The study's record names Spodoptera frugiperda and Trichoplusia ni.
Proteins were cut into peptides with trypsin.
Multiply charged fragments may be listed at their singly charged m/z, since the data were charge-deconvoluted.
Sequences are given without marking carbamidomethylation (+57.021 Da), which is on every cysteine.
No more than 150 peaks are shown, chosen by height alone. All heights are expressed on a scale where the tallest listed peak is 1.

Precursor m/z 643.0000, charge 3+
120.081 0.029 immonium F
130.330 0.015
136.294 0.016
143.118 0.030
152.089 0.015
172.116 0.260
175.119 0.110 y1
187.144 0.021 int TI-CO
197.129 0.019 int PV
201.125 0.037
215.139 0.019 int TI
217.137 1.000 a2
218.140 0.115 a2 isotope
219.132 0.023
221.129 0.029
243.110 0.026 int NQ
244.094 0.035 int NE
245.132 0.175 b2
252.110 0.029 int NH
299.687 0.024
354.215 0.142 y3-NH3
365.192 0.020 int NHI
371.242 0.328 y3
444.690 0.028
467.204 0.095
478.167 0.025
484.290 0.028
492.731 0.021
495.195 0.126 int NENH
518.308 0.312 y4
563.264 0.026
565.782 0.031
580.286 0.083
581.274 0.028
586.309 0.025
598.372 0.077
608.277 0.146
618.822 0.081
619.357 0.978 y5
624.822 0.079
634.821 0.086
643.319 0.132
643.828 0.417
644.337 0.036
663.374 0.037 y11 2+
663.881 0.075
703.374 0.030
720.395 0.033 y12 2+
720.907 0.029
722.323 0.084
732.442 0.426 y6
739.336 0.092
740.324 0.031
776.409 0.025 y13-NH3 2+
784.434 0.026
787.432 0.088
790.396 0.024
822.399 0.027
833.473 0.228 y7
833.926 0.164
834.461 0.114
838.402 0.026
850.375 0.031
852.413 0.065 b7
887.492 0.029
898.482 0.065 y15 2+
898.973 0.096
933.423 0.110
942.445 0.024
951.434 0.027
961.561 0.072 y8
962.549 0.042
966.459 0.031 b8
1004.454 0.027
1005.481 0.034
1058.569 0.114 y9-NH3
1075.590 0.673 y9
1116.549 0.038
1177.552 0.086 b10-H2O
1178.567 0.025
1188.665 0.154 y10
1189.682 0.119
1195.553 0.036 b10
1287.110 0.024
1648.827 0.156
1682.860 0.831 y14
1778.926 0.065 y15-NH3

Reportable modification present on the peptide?
No, nothing to report.

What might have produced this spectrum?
{"MINENHINQTITFPVR": "99%"}

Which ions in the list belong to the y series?
y1, y3, y4, y5, y6, y7, y8, y9, y10, y11, y12, y14 and y15.

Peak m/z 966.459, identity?
Peak m/z 966.459 -> b8: the first 8 residues (MINENHIN), charge 1+.

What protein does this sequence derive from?
Protein FAM151B isoform X1 (LOC113497457, A0A7E5VWZ6, Trichoplusia ni), residues 190 to 205.